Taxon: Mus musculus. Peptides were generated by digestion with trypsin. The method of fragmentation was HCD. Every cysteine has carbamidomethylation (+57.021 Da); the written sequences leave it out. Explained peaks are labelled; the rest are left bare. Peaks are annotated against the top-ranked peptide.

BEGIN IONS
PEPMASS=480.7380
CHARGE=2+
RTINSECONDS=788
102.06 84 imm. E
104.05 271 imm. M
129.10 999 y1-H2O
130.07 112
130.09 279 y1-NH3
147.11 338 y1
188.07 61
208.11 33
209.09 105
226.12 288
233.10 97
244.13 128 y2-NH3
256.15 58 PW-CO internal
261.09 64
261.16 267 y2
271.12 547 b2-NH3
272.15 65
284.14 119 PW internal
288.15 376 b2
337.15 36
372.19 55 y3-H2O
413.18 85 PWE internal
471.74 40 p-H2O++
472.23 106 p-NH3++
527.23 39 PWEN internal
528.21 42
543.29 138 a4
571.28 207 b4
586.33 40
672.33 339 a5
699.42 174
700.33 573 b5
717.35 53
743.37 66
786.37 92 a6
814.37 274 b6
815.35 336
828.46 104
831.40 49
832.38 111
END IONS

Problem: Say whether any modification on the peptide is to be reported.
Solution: No, there is none to report.

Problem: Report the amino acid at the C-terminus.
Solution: That is lysine (K).

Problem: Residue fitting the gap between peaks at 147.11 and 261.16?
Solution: For a gap of 114.05, the match is asparagine (N), with residue mass 114.04.

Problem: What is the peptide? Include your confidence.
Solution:
1) MRPWENK [98%]

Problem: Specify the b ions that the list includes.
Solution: b2, b4, b5 and b6.

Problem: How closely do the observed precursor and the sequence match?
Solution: m/z calculated: 480.7396. Resulting error: -3.4 ppm.

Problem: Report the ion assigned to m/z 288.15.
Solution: At m/z 288.15 the ion is b2, which denotes the first 2 residues (MR), charge 1+.

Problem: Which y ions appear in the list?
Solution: y1 and y2.